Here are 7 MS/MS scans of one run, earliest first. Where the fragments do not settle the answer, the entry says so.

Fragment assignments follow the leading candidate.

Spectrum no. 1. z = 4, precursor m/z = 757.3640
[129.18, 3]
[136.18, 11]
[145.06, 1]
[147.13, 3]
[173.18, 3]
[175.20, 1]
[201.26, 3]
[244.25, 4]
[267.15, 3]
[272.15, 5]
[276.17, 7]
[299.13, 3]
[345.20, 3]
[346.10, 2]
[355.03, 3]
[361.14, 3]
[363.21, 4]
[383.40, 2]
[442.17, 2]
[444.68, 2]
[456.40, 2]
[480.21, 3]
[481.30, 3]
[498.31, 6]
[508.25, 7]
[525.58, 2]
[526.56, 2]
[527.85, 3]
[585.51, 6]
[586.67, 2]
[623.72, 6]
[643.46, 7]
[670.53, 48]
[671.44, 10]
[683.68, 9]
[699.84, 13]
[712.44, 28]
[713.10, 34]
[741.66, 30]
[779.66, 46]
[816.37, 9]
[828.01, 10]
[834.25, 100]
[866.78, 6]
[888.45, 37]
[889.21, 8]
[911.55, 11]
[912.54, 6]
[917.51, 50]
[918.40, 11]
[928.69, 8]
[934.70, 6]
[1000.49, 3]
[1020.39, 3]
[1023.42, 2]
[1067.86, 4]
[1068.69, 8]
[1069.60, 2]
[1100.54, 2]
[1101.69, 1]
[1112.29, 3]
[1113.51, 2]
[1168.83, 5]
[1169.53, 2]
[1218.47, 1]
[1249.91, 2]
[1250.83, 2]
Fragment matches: y1 at 175.20, y2 at 272.15, y4 at 456.40, y9 at 1020.39, y13^2 at 683.68, y15^2 at 816.37, y17^2 at 934.70, y20^3 at 712.44, y21^3 at 741.66, y22^2 at 1168.83, y22^3 at 779.66, y23^3 at 834.25, y24^3 at 888.45, y25^3 at 917.51, b2 at 129.18, b3 at 276.17, b4 at 363.21, y23-H2O^3 at 828.01, b5-H2O at 508.25, y25-H2O^3 or y25-NH3^3 at 911.55, imm. Y at 136.18
Leading candidate: AGM(+15.99)SYYNSPGLHVQHMGASHGITRPSPR selected as M+2
Match probability: 0.90
Other candidates: AGM(+15.99)SYYN(+0.98)SPGLHVQHMGASHGITRPSPR selected as M+1 [0.05]
Protein: Coiled-coil domain-containing protein 6 (Ccdc6, D3YZP9)
Location: 381-408

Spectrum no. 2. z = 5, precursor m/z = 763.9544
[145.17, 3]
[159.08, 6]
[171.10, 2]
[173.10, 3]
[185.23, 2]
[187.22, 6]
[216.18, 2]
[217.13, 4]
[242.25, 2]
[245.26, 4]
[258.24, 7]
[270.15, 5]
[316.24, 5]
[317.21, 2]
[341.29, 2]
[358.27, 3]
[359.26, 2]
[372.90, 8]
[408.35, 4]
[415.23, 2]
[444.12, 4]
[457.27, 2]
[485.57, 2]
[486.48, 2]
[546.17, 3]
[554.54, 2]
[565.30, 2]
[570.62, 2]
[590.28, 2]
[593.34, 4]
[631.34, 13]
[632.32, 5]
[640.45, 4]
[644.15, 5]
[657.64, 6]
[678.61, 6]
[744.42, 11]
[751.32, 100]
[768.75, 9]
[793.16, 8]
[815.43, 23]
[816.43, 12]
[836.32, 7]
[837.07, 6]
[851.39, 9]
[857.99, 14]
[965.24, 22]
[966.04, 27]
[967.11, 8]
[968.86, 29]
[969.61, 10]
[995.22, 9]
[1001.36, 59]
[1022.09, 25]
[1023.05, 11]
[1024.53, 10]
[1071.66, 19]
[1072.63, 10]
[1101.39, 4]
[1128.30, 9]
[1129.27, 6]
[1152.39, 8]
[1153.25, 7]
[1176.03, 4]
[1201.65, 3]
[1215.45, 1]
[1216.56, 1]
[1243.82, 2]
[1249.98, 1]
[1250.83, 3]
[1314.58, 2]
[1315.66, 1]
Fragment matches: y3 at 415.23, y4 at 546.17, y14^2 at 857.99, y17^2 at 1022.09, y18^2 at 1071.66, y19^2 at 1128.30, y20^2 at 1201.65, b2 at 187.22, b13 at 1314.58, y7-H2O at 815.43, b3-H2O at 270.15, a2 at 159.08, y7-H2O+i at 816.43, b13+i at 1315.66
Leading candidate: VSTAGSEGDRPEQPFIVLSQEEYGEHHSSIMHCR selected as M+3
Match probability: 0.95
Other candidates: none close
Protein: WD repeat-containing protein 91 (Wdr91, Q7TMQ7)
Location: 383-416

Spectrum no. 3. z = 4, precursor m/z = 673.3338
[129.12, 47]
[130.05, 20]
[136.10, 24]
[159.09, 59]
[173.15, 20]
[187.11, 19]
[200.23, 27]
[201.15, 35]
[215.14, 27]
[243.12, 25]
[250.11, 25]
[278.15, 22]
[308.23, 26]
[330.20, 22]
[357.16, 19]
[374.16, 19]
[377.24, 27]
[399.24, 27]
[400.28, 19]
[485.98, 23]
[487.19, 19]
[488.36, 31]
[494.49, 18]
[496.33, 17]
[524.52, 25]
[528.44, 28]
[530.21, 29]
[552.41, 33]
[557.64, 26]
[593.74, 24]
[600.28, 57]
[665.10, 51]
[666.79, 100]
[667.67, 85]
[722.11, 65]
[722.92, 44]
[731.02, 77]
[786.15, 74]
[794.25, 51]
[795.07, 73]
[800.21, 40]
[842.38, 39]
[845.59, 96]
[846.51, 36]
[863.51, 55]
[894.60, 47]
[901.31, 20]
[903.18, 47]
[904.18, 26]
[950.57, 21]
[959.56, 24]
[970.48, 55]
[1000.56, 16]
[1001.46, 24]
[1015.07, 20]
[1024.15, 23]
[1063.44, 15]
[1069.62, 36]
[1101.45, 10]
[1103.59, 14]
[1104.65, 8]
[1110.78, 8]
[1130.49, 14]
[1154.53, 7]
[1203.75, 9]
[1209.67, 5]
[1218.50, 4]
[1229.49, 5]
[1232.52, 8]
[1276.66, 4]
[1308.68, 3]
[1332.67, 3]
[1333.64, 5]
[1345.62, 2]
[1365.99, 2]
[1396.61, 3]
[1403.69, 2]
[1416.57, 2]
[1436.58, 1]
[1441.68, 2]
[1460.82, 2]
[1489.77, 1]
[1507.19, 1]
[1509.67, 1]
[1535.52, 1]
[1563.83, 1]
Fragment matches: y11 at 1332.67, y11^2 at 666.79, y12 at 1460.82, y12^2 at 731.02, y13^2 at 795.07, y14^2 at 845.59, y15^2 at 903.18, y16^2 at 959.56, y17^2 at 1024.15, b4 at 399.24, b5 at 496.33, b9 at 1000.56, b10 at 1101.45, b11 at 1229.49, y16-H2O^2 at 950.57, y17-H2O^2 at 1015.07, b13-H2O at 1396.61, b4^2 or a2 at 200.23
Leading candidate: KVGNPFELDTQQGPQVDKEQFER selected as M+1
Match probability: 0.65
Other candidates: KVGNPFELDTQQGPQVDKEQ(+0.98)FER [0.05]; KVGNPFELDTQQGPQ(+0.98)VDKEQFER [0.05]

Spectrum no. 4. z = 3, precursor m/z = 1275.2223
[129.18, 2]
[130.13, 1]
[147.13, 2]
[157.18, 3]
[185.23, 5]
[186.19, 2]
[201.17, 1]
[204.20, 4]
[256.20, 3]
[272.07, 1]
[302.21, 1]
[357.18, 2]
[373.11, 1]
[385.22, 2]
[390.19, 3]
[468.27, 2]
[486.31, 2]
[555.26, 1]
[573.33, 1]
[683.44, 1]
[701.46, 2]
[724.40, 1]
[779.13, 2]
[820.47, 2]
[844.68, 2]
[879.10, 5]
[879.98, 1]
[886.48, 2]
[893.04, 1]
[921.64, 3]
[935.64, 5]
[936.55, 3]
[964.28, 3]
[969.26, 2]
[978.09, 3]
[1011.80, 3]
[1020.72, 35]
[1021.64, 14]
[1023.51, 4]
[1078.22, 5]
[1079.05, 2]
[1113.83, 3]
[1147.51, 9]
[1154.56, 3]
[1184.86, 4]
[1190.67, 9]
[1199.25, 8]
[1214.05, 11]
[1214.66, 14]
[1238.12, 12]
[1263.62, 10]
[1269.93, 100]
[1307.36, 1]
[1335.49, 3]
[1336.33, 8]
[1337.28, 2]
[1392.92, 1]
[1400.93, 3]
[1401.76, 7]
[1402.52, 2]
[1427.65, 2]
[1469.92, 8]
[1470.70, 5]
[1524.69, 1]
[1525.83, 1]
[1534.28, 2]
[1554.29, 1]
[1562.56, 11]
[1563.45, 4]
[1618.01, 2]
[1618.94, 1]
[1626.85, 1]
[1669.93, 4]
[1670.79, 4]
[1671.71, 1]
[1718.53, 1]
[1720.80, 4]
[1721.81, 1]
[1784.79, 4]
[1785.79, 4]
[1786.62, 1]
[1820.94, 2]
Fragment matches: y2 at 204.20, y3 at 390.19, y30^2 at 1562.56, y32^2 at 1669.93, y33^3 at 1147.51, y34^2 at 1784.79, y35^3 at 1214.05, b2 at 185.23, b3 at 256.20, b4 at 385.22, b5 at 486.31, b10 at 1023.51, y1-H2O at 129.18, a2 at 157.18
Leading candidate: LAAETSQGQHM(+15.99)GTD(-18.01)ELDGLLCGETNGKDTESSGCWGK
Match probability: 0.35
Other candidates: LAAETSQGQHM(+15.99)GTDE(-18.01)LDGLLCGETNGKDTESSGCWGK [0.25]; LAAETSQGQHM(+15.99)GT(-18.01)DELDGLLCGETNGKDTESSGCWGK [0.15]; LAAETSQGQHM(+15.99)GTDELD(-18.01)GLLCGETNGKDTESSGCWGK [0.10]
Protein: Catenin delta-2 (Ctnnd2, O35927)
Location: 772-808

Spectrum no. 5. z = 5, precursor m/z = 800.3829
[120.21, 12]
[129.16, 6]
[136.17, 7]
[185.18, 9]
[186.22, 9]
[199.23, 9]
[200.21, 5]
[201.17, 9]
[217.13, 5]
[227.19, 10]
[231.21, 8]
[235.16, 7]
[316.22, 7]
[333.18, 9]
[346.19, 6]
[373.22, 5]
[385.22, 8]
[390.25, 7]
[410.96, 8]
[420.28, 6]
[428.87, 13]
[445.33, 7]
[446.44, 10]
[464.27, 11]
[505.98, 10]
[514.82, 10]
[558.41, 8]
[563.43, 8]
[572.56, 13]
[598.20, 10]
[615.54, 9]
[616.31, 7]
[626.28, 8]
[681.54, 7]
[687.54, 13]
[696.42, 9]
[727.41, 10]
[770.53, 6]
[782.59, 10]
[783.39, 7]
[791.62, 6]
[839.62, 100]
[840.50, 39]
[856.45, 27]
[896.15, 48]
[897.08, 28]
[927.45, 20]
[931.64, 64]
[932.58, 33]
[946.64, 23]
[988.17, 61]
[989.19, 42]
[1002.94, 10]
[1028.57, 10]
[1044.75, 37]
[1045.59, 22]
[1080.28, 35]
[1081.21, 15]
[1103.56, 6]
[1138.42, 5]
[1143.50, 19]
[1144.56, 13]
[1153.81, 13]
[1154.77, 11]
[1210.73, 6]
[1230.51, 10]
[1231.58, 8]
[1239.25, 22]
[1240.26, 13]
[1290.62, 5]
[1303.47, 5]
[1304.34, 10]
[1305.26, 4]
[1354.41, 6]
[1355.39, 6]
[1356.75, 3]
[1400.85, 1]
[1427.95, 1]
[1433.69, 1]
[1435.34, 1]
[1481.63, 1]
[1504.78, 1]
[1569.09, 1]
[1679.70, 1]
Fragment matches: y9 at 1230.51, y12^2 at 782.59, y14^2 at 839.62, y15^2 at 896.15, y16^2 at 931.64, y17^2 at 988.17, y18^2 at 1044.75, y19^2 at 1080.28, y21^2 at 1210.73, y22^2 at 1239.25, y23^2 at 1303.47, y24^2 at 1354.41, b3 at 385.22, b6 at 626.28, b7 at 727.41, b8 at 856.45, b8^2 at 428.87, b9 at 927.45, b9^2 at 464.27, b10 at 1028.57, b10^2 at 514.82, b11 at 1143.50, b11^2 at 572.56, b12 at 1290.62, b19-H2O^2 at 1002.94, a2 at 201.17, b13^2 or y5-NH3 at 696.42, y20^2 or y31^3 at 1153.81, imm. F at 120.21, imm. Y at 136.17, b11+i at 1144.56, y9+i at 1231.58
Leading candidate: DIRGPSTEATDFTEGNFAILALGGGYLHWGHFEMMR selected as M+1
Match probability: 0.98
Other candidates: none close
Protein: Large ribosomal subunit protein uL16m (Mrpl16, Q99N93)
Location: 71-106

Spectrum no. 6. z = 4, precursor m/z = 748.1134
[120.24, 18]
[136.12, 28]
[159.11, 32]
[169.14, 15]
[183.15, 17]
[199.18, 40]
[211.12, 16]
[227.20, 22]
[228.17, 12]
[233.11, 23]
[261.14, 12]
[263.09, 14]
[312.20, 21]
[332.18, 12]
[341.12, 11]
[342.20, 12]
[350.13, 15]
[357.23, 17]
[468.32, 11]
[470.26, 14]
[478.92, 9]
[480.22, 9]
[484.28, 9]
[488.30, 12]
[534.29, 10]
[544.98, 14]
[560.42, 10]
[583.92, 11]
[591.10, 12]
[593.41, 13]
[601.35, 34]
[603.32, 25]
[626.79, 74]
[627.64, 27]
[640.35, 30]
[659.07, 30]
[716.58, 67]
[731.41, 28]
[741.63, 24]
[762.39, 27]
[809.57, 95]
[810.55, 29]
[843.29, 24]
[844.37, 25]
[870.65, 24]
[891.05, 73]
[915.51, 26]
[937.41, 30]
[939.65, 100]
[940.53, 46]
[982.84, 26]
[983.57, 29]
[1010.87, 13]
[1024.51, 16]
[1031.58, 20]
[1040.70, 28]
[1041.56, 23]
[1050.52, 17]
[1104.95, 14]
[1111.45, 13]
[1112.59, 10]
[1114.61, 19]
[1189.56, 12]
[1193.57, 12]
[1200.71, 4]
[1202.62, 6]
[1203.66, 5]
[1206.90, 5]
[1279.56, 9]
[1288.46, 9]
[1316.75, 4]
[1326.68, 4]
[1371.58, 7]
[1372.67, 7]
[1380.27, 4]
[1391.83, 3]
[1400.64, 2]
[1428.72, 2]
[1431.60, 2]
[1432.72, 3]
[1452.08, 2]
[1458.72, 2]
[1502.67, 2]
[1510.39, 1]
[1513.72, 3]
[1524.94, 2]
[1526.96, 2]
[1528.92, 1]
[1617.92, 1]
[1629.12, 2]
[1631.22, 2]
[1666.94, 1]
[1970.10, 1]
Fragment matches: y4 at 488.30, y5 at 603.32, y6 at 731.41, y10^2 at 544.98, y11^2 at 601.35, y12 at 1316.75, y12^2 at 659.07, y13 at 1431.60, y13^2 at 716.58, y14 at 1617.92, y14^2 at 809.57, y15^2 at 891.05, y16^2 at 939.65, y16^3 at 626.79, y17^2 at 982.84, y18^2 at 1040.70, b2 at 227.20, b5 at 470.26, b7 at 762.39, b9 at 1024.51, b10 at 1111.45, b12 at 1371.58, b21^2 at 1193.57, y3-H2O at 357.23, y18-H2O^2 at 1031.58, y24-H2O^2 at 1372.67, a2 at 199.18, imm. F at 120.24, imm. Y at 136.12, imm. W at 159.11, b10+i at 1112.59
Leading candidate: ILAGDYEFDSPYWDDISQAAKDLVTR selected as M+1
Match probability: 0.99
Other candidates: none close
Protein: CaM kinase-like vesicle-associated protein (Camkv, Q3UHL1)
Location: 240-265

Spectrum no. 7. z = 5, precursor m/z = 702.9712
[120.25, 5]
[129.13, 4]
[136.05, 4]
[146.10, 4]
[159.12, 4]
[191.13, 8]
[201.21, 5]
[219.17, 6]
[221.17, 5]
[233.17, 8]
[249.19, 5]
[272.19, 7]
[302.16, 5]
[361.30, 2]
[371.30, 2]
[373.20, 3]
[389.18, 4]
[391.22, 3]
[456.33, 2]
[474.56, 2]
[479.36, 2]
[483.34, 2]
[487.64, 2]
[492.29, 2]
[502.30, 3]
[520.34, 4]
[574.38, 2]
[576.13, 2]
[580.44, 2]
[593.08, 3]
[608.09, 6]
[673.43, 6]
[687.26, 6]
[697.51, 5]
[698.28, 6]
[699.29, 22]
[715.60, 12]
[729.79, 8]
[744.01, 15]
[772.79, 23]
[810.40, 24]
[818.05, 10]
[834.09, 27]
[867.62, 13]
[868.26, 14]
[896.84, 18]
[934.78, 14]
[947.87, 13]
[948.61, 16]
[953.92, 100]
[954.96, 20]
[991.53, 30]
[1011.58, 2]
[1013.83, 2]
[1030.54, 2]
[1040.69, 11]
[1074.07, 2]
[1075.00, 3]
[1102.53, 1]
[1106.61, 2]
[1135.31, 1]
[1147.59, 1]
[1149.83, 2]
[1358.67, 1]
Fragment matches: y3 at 361.30, b4 at 371.30, b7 at 697.51, b8 at 810.40, b9 at 867.62, b11 at 1011.58, b15^2 at 715.60, b19^2 at 934.78, y1-H2O at 129.13, imm. F at 120.25, imm. W at 159.12
Leading candidate: AVSLVINLGSGAFEALVEPVNGKFNDNAWHDVK
Match probability: 0.50
Other candidates: none close

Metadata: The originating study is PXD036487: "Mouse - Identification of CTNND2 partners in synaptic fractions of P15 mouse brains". Species sampled: Mus musculus. The study seeks binding partners of the synaptic protein CTNND2 (delta-catenin) in developing synapses. Synaptic membrane fractions from postnatal day 15 mouse brains were immunoprecipitated with an anti-CTNND2 antibody or control rabbit IgG, and the bound proteins were identified by LC-MS/MS. Recorded for this sample: strain: Swiss; material: brain synaptic membrane fraction; time: postnatal day 15. Digestion protease: trypsin. Instrument: Orbitrap Fusion (fragmentation by HCD). Fragment tolerance: 0.5 m/z.